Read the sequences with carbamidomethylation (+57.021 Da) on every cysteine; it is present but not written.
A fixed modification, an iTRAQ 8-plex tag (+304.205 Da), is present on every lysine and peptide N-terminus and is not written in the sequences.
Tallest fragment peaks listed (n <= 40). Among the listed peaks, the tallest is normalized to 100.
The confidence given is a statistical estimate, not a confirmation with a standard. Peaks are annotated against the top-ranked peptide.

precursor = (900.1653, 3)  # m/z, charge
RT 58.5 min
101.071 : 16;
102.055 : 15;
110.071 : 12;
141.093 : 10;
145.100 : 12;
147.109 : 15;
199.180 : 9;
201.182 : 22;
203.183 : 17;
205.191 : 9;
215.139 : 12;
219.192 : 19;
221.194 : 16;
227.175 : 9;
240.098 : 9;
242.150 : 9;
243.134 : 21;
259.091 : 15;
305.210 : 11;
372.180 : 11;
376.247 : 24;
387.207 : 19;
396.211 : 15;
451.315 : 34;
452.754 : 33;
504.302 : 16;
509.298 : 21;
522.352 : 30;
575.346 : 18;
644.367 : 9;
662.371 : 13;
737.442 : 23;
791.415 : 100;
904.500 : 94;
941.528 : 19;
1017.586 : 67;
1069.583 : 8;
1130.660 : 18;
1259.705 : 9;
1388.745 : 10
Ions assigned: immonium Q = 101.071; immonium E = 102.055; int. IL-CO = 199.180; int. EI-CO = 215.139; int. IL = 227.175; int. LQ = 242.150; int. EI = 243.134; int. EE = 259.091; tag ion = 305.210; b1 = 376.247; y1 = 451.315; b2 = 504.302; y2 = 522.352; b3 = 575.346; b4-H2O = 644.367; b4 = 662.371; y4 = 737.442; b5 = 791.415; b6 = 904.500; y6 = 941.528; b7 = 1017.586; y7 = 1069.583; b8 = 1130.660; b9 = 1259.705; b10 = 1388.745
Peptide matches:
1. AQASEILLEELQQGFSQAK - 99%
PTMs: only the fixed ones | Error: -2.1 ppm | Bonds covered: 15 of 18 | Residues the ladder does not order: L11-Q12, G14-F15, S16-Q17

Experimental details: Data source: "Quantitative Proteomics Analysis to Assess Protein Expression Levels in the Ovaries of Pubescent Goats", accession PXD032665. This sample is of Capra hircus origin. Conditions of this sample: strain: Anhui white goat; material: ovary; itraq mix: prepubertal and pubertal ovaries. enzyme=trypsin. Acquisition instrument: Q Exactive HF.